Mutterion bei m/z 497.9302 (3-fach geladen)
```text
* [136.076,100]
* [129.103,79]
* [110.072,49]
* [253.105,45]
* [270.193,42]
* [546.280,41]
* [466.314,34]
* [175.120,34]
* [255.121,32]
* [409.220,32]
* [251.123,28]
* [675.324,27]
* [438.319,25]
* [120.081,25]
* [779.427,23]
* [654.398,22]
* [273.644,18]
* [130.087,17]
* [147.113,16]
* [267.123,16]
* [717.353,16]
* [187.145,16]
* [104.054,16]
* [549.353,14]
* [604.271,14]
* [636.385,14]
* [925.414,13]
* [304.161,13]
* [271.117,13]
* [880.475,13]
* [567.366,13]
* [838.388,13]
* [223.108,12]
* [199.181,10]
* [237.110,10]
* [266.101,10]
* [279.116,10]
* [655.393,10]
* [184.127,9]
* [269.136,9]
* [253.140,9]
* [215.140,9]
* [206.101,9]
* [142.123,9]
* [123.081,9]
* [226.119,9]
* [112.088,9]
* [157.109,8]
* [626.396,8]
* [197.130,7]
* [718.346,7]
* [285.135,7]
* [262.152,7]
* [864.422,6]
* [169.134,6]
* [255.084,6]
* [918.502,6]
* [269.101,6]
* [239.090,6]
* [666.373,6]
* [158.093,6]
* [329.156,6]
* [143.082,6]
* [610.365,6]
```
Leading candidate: RLPVTSYEHFRS
Confidence in the match: confident, 99%
Mods: none; Molecular formula: C67H102N20O19; Monoisotopic mass: 1490.7630 Da; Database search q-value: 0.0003; Protein: Thiamine-monophosphate kinase (thiL, A0A0K2GG58); Position in protein: 336-347; Taxon: Nitrospira moscoviensis; Precursor neutral mass: 1490.769 Da; Order taken from the database: R1-L2, R11-S12
Labelled peaks:
mz,ion
110.072,imm(H)
112.088,imm(R-NH3)
120.081,imm(F)
136.076,imm(Y)
169.134,internal PV-CO
175.120,b3-H2O(2+)
184.127,b3(2+)
197.130,internal PV
262.152,y2
270.193,b2
273.644,y4(2+)
285.135,internal HF
329.156,y5-H2O(2+)
409.220,y3
438.319,a4
466.314,b4
546.280,y4
549.353,b5-H2O
567.366,b5
626.396,a6
636.385,b6-H2O
654.398,b6
675.324,y5
838.388,y6
925.414,y7

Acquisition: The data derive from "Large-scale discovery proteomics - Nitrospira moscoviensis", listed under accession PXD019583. The sample comes from Nitrospira moscoviensis. Experimental condition: strain: M-1; genome: NZ_CP011801.1; material: cells; medium: NOB mineral salts medium with nitrite; setting: membrane bioreactor, steady state; extract: membrane protein fraction (DDM solubilised). Peptides were produced with trypsin as the protease. Source instrument: Q Exactive.